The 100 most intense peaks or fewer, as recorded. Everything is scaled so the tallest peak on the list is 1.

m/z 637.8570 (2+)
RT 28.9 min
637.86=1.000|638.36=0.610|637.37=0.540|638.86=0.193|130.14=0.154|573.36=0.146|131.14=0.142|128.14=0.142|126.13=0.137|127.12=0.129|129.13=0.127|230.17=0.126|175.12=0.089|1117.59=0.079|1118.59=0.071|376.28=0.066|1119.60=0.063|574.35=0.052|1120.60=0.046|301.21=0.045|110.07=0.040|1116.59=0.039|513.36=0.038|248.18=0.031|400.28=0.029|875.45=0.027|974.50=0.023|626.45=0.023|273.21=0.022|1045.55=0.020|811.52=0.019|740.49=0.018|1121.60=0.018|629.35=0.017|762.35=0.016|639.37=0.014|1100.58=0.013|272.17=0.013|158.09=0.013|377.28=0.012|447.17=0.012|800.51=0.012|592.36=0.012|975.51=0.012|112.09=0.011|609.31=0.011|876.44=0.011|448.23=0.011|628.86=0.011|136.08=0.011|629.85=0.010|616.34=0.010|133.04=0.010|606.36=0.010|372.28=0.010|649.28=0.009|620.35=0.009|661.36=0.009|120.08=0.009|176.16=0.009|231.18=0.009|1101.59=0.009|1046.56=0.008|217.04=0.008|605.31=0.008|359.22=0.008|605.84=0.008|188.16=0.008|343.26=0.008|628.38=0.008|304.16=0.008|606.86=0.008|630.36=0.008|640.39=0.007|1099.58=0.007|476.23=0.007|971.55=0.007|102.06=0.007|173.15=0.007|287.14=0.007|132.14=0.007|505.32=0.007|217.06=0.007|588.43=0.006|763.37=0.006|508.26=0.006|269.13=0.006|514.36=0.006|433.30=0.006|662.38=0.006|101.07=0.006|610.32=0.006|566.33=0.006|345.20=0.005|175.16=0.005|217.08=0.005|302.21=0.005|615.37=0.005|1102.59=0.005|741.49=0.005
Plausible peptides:
1. (+229.16)-AVLINAC(+57.02)ER	0.99
Calculated monoisotopic mass: 1273.7015 Da
Error: -1.6 ppm
Share of listed intensity explained: 68%
Bond coverage: 8 of 8
Organism: Rattus norvegicus
Peak identities: 102.06 [imm E], 112.09 [imm R-NH3], 126.13 [reporter ion], 127.12 [reporter ion], 128.14 [reporter ion], 129.13 [reporter ion], 130.14 [reporter ion], 131.14 [reporter ion], 132.14 [reporter ion isotope], 133.04 [imm C(cam)], 158.09 [y1-NH3], 175.12 [y1], 230.17 [intact tag], 231.18 [intact tag isotope], 273.21 [a1], 287.14 [y2-NH3], 301.21 [b1], 302.21 [b1 isotope], 304.16 [y2], 372.28 [a2], 400.28 [b2], 447.17 [y3-NH3], 513.36 [b3], 514.36 [b3 isotope], 626.45 [b4], 628.86 [precursor-H2O^2+], 629.35 [precursor-NH3^2+], 629.85 [precursor-NH3^2+ isotope], 630.36 [precursor-NH3^2+ 2nd isotope], 637.86 [precursor^2+], 638.36 [precursor^2+ isotope], 638.86 [precursor^2+ 2nd isotope], 639.37 [precursor^2+ 3rd isotope], 649.28 [y5], 740.49 [b5], 741.49 [b5 isotope], 762.35 [y6], 811.52 [b6], 875.45 [y7], 971.55 [b7], 974.50 [y8], 975.51 [y8 isotope], 1100.58 [b8], 1101.59 [b8 isotope], 1102.59 [b8 2nd isotope]

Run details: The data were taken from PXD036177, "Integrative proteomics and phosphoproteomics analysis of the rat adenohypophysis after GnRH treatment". The sample originates from Rattus norvegicus. Sample details: material: adenohypophysis; multiplexed conditions: negative control and GnRH (gonadorelin) treated. Peptides were produced with trypsin as the protease. Acquisition: HCD on Q Exactive HF.